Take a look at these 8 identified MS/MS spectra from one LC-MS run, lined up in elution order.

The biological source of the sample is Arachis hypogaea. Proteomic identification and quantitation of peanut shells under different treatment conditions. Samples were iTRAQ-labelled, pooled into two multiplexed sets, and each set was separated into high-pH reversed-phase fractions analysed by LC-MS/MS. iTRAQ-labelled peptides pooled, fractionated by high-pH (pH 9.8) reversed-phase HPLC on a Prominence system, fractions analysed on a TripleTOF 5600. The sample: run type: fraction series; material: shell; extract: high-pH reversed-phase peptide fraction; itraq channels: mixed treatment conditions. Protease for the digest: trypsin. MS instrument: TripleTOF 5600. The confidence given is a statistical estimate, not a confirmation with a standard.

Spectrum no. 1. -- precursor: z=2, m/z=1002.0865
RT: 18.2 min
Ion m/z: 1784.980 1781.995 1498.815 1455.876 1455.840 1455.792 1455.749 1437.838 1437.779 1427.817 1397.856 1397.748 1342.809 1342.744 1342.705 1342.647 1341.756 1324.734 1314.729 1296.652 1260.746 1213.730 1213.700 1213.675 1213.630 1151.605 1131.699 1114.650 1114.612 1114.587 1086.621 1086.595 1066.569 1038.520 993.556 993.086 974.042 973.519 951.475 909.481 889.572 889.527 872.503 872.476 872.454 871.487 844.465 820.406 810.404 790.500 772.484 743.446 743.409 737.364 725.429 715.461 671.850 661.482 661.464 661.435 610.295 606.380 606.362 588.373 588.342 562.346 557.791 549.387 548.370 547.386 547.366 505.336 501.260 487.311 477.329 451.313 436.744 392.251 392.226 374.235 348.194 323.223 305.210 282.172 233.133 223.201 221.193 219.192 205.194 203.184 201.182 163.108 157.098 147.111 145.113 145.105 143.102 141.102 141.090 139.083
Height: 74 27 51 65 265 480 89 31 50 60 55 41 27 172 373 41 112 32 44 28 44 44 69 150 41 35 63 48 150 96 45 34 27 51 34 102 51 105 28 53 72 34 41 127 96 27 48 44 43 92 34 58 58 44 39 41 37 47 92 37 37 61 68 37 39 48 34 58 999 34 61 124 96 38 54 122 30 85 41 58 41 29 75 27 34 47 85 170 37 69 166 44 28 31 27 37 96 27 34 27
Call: (itraq8)-SLTHEEIVEIPK(itraq8)
Reliability: very high
Annotated peaks: 392.251 is b1, 451.313 is y1, 477.329 is a2, 487.311 is b2-H2O, 501.260 is b6++, 505.336 is b2, 548.370 is y2, 588.373 is b3-H2O, 606.380 is b3, 661.464 is y3, 671.850 is b9++, 725.429 is b4-H2O, 743.446 is b4, 772.484 is y4-H2O, 790.500 is y4, 872.476 is b5, 889.572 is y5, 993.086 is parent-H2O++, 993.556 is parent-NH3++, 1114.612 is b7, 1114.650 is y7-NH3, 1131.699 is y7, 1213.675 is b8, 1260.746 is y8, 1314.729 is a9, 1342.705 is b9, 1427.817 is a10, 1437.779 is b10-H2O, 1455.792 is b10, 1498.815 is y10

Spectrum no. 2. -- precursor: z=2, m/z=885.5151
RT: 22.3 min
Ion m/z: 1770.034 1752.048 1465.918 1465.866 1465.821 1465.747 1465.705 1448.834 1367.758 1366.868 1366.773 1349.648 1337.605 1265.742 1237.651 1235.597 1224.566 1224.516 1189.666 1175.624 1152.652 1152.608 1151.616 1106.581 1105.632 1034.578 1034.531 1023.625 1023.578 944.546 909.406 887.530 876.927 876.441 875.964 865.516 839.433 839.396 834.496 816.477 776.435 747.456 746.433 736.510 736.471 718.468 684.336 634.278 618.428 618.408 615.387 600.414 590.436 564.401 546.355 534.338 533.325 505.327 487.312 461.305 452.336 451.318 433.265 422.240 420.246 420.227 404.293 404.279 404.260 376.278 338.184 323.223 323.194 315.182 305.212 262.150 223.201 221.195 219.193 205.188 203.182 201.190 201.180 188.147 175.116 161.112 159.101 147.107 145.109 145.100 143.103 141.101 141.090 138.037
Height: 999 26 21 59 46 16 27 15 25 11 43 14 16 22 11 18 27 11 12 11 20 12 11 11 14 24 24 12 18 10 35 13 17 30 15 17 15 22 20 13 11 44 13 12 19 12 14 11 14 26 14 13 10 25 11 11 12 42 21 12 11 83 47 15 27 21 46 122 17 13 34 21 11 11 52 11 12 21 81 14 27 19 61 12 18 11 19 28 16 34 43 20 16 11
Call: (itraq8)-VTIESAEATLK(itraq8)
Reliability: high
Annotated peaks: 305.212 is whole tag, 404.279 is b1, 433.265 is y5++, 451.318 is y1, 487.312 is b2-H2O, 505.327 is b2, 564.401 is y2, 600.414 is b3-H2O, 618.408 is b3, 718.468 is y4-H2O, 747.456 is b4, 816.477 is b5-H2O, 834.496 is b5, 865.516 is y5, 887.530 is b6-H2O, 1034.578 is b7, 1152.652 is y8, 1265.742 is y9, 1366.773 is y10, 1770.034 is parent

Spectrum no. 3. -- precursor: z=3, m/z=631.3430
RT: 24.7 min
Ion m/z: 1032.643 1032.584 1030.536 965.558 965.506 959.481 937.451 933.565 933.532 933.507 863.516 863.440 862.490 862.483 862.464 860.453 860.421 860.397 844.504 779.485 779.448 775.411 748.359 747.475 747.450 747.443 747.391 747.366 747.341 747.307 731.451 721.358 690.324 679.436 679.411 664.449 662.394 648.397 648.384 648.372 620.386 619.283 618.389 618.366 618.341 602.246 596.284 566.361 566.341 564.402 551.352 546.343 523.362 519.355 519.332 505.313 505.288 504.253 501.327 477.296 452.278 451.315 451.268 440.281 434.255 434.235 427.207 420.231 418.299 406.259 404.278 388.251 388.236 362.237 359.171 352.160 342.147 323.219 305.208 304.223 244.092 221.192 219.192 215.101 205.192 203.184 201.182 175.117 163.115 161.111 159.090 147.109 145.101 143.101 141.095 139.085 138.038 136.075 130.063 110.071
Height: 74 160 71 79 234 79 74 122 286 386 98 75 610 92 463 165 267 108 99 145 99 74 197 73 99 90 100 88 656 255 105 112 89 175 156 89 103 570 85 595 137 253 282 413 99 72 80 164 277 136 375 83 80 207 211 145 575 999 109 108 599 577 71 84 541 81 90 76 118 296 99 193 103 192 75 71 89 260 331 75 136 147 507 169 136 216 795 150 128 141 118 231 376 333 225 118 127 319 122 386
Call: (itraq8)-TLEVDAVIGADGANSR
Reliability: very high
Annotated peaks: 175.117 is y1, 359.171 is y3-NH3, 406.259 is b1, 501.327 is b2-H2O, 504.253 is y5, 602.246 is y6-NH3, 619.283 is y6, 620.386 is a3, 648.384 is b3, 690.324 is y7, 747.341 is y8, 747.450 is b4, 860.421 is y9, 862.483 is b5, 933.507 is b6, 959.481 is y10, 1030.536 is y11, 1032.584 is b7

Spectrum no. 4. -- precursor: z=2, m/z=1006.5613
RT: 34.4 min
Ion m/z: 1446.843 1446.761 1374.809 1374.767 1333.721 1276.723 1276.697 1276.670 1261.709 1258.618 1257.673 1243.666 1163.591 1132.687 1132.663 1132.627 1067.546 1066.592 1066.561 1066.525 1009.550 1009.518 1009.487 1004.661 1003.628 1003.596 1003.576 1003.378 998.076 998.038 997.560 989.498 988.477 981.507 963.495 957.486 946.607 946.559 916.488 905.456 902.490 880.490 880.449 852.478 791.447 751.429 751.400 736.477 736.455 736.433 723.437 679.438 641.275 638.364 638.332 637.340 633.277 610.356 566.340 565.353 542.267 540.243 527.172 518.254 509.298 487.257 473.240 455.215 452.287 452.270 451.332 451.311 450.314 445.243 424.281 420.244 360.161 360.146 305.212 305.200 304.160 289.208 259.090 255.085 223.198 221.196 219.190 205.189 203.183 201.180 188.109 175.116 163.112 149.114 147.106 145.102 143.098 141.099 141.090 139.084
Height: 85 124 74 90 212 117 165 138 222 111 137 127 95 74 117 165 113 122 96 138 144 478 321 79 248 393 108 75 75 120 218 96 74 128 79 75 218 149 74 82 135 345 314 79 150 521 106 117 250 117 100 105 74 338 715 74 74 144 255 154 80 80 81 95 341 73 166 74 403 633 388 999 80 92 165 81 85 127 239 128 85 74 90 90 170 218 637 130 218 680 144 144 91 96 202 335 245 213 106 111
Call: (itraq8)-FGEIEEGPLGLDK(itraq8)
Reliability: very high
Annotated peaks: 305.212 is whole tag, 424.281 is a1, 451.311 is y1, 452.287 is b1, 509.298 is b2, 566.340 is y2, 610.356 is a3, 679.438 is y3, 723.437 is a4, 736.455 is y4, 751.429 is b4, 997.560 is parent-H2O++, 998.038 is parent-NH3++, 1003.596 is y7, 1009.518 is b6, 1066.525 is b7, 1132.663 is y8, 1163.591 is b8, 1243.666 is y9-H2O, 1261.709 is y9, 1276.670 is b9, 1333.721 is b10, 1374.767 is y10, 1446.761 is b11

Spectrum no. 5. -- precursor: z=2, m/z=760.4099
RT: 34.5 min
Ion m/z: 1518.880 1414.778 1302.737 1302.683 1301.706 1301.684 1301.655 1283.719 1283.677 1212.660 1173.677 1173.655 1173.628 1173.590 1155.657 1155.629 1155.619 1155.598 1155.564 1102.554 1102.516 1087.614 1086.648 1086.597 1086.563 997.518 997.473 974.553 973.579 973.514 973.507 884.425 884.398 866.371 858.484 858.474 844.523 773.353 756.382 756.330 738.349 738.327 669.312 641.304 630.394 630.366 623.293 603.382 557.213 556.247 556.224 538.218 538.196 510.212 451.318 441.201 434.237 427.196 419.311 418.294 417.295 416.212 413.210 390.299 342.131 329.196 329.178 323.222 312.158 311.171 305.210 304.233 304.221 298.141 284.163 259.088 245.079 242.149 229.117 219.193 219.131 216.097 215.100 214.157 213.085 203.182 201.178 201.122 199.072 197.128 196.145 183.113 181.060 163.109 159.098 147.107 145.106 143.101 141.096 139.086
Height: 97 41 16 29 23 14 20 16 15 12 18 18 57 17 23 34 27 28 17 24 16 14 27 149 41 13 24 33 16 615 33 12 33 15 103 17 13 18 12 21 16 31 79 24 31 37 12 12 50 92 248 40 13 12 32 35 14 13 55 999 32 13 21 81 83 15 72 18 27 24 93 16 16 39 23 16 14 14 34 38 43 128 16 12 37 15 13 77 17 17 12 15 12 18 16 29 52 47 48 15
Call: (itraq8)-IPDEVDISQLS
Reliability: very high
Annotated peaks: 201.122 is y2-H2O, 213.085 is internal-PD, 215.100 is internal-VD, 216.097 is internal-SQ, 219.131 is y2, 229.117 is internal-EV, 242.149 is internal-QL, 305.210 is whole tag, 329.178 is y3-H2O, 342.131 is internal-PDE, 390.299 is a1, 416.212 is y4-H2O, 418.294 is b1, 556.224 is internal-PDEVD, 630.366 is b3, 858.484 is b5, 973.514 is b6, 1086.597 is b7, 1102.516 is y10, 1155.619 is b8-H2O, 1173.628 is b8, 1283.677 is b9-H2O, 1301.684 is b9, 1414.778 is b10

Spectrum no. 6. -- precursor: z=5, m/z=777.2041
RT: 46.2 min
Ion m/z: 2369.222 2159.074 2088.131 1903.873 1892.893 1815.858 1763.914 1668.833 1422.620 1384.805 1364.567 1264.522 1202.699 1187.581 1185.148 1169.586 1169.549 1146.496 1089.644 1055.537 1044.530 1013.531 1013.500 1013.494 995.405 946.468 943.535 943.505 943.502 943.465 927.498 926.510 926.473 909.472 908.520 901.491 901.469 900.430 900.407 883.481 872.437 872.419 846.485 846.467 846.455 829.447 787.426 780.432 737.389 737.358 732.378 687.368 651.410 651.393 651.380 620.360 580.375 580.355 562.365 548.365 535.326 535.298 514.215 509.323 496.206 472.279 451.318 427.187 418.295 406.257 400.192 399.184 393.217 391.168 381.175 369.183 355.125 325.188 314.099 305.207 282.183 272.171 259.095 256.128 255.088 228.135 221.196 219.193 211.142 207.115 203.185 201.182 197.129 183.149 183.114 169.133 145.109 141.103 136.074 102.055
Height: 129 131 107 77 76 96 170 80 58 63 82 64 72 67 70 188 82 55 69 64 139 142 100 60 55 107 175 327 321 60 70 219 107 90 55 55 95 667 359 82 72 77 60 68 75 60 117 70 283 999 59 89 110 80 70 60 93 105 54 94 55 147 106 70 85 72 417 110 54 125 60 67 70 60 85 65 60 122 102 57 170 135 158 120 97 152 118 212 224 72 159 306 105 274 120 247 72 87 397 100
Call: (itraq8)-TESDYLSSVVQPLAPVQGGEFSTLEPPSFSRPR
Reliability: high
Annotated peaks: 102.055 is Imm-E, 136.074 is Imm-Y, 272.171 is y2, 325.188 is internal-VQP, 406.257 is b1, 535.298 is b2, 687.368 is y12++, 732.378 is y6-NH3, 737.358 is b4, 829.447 is y7-NH3, 846.455 is y7, 900.430 is b5, 926.473 is y8-NH3, 943.505 is y8, 946.468 is y17++, 1013.500 is b6, 1044.530 is y19++, 1055.537 is y9-NH3, 1169.549 is b8-H2O, 1187.581 is b8, 2159.074 is y20, 2369.222 is y22

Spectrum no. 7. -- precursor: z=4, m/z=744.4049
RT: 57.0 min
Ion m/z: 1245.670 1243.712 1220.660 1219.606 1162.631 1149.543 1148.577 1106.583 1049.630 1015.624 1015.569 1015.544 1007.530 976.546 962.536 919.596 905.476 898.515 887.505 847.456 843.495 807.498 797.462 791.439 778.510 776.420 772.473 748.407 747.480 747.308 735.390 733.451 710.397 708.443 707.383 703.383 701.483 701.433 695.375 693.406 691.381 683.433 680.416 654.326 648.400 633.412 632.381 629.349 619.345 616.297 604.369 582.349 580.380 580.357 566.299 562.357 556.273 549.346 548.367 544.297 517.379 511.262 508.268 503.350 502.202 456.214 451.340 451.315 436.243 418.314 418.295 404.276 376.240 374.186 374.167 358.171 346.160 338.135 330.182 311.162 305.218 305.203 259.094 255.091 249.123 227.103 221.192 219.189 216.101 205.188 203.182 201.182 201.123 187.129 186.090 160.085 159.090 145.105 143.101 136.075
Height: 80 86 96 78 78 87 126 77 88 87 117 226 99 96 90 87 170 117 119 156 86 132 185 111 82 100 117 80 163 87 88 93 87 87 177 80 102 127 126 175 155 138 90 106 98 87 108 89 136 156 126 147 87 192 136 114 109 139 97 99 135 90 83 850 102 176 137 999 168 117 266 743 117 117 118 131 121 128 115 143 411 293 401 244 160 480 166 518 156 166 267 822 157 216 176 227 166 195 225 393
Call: (itraq8)-VVPTAADGVEPEFISFLTSQMK(itraq8)
Reliability: high
Annotated peaks: 404.276 is b1, 451.315 is y1, 503.350 is b2, 582.349 is y2, 683.433 is b4-H2O, 701.433 is b4, 772.473 is b5, 797.462 is y4, 1015.569 is b8, 1245.670 is y8

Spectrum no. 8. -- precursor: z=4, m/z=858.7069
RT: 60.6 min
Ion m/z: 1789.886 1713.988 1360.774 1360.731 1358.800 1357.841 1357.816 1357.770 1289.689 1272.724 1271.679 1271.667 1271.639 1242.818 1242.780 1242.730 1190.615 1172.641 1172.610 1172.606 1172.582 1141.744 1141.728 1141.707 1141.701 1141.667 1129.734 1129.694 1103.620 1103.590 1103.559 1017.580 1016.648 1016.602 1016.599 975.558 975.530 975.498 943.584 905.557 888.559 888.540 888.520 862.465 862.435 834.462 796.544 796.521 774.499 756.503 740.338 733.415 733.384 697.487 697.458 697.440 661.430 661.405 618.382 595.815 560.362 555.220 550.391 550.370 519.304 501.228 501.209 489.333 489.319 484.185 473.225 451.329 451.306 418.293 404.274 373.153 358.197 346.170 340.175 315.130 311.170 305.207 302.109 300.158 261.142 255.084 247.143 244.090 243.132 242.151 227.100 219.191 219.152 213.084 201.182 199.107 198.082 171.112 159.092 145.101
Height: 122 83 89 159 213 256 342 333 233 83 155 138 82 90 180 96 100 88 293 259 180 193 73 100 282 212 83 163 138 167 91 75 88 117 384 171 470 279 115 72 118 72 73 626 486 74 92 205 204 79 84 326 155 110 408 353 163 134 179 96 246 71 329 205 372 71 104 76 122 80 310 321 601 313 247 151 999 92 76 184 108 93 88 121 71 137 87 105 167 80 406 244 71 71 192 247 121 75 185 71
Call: (itraq8)-VDVDELQSVAQDWAVEAMPTFVFVK(itraq8)
Reliability: very high
Annotated peaks: 159.092 is Imm-W, 300.158 is internal-AVE, 315.130 is internal-AQD, 373.153 is internal-DWA, 404.274 is b1, 501.209 is internal-AQDW, 519.304 is b2, 550.391 is y2, 618.382 is b3, 697.458 is y3, 733.415 is b4, 796.521 is y4, 862.435 is b5, 943.584 is y5, 975.530 is b6, 1103.590 is b7, 1141.701 is y7, 1172.610 is b8-H2O, 1190.615 is b8, 1271.679 is b9-H2O, 1272.724 is y8, 1289.689 is b9, 1360.731 is b10, 1789.886 is b13